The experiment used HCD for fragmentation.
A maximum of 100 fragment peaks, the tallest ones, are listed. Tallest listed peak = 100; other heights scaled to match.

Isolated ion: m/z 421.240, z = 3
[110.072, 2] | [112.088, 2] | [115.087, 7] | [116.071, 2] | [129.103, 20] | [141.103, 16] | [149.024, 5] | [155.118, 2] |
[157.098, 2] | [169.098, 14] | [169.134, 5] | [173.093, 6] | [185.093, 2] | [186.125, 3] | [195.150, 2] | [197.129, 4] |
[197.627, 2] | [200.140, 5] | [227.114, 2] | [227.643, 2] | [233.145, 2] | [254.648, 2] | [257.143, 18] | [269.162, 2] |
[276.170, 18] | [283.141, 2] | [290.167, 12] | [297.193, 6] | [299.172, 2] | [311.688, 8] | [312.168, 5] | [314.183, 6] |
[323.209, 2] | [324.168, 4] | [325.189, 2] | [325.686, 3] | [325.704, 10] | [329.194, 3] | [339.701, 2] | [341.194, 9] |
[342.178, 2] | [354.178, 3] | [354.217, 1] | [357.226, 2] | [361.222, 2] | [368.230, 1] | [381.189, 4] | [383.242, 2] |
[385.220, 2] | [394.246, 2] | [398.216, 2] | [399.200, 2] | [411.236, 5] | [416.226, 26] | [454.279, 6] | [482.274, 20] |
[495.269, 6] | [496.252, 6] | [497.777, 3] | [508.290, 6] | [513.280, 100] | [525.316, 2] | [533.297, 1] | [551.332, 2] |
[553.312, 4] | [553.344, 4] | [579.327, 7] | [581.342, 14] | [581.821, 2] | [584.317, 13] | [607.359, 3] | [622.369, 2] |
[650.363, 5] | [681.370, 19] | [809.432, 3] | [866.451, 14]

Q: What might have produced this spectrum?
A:
1. VPAKGGAPAPSRGP: almost certain

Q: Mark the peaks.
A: 112.09 imm. R-17 | 116.07 y1 | 141.10 internal-PA-28 | 157.10 internal-PS-28 | 169.10 internal-PA | 169.13 a2 | 173.09 y2 | 185.09 internal-PS | 186.13 internal-KG | 197.13 b2 | 200.14 internal-AK | 257.14 y5^2 | 283.14 internal-GGAP | 297.19 internal-PAK | 312.17 y3-17 | 314.18 internal-AKGG | 329.19 y3 | 339.70 b8^2 | 341.19 internal-PSR | 354.22 internal-PAKG | 398.22 y4-18 | 399.20 y4-17 | 411.24 internal-PAKGG | 416.23 y4 | 482.27 internal-PAKGGA | 495.27 y5-18 | 496.25 y5-17 | 497.78 y11^2 | 513.28 y5 | 533.30 y12^2 | 553.34 a7 | 581.34 b7 | 581.82 y13^2 | 584.32 y6 | 681.37 y7 | 809.43 y9 | 866.45 y10

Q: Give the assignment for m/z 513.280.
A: The annotation at m/z 513.280 is y5, which stands for the last 5 residues (PSRGP), charge 1+.

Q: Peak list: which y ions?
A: y1, y2, y3, y4, y5, y6, y7, y9, y10, y11, y12 and y13.

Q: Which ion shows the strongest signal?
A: m/z 513.280 is due to y5, that is, the last 5 residues (PSRGP), charge 1+.